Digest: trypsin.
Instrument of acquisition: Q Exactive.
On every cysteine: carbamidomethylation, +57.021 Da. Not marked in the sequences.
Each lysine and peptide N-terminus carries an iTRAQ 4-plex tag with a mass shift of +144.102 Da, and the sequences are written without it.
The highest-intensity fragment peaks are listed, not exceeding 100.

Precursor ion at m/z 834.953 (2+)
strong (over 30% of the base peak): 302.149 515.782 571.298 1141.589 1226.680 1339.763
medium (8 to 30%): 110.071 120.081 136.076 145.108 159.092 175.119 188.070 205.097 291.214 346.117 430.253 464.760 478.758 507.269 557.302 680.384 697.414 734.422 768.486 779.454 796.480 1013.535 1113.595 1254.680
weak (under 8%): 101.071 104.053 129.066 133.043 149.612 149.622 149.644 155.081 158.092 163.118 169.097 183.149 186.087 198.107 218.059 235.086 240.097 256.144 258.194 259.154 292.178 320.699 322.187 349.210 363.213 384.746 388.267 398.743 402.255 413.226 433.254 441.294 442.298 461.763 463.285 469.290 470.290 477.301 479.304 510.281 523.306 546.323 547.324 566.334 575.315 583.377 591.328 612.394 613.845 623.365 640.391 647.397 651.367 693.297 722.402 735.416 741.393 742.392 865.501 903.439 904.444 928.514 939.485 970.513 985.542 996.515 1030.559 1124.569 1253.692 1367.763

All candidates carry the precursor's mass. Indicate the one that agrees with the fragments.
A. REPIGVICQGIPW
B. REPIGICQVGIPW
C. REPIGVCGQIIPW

The answer is REPIGVCGQIIPW, option C. Matched b and y ions per candidate: 9 for A, 8 for B and 14 for C.

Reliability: 99%
Peak labels: 205.097 = y1; 302.149 = y2; 430.253 = b2; 640.391 = b4; 697.414 = b5; 796.480 = b6; 398.743 = b6 2+; 478.758 = b7 2+; 1013.535 = b8; 507.269 = b8 2+; 1141.589 = b9; 571.298 = b9 2+; 1254.680 = b10; 1367.763 = b11; 413.226 = b2-NH3; 510.281 = b3-NH3; 623.365 = b4-NH3; 680.384 = b5-NH3; 779.454 = b6-NH3; 939.485 = b7-NH3; 1124.569 = b9-NH3; 402.255 = a2; 612.394 = a4; 768.486 = a6; 985.542 = a8; 1113.595 = a9; 1226.680 = a10; 1339.763 = a11; 346.117 = internal CGQ; 101.071 = Q immonium; 133.043 = C(cam) immonium; 159.092 = W immonium; 145.108 = intact tag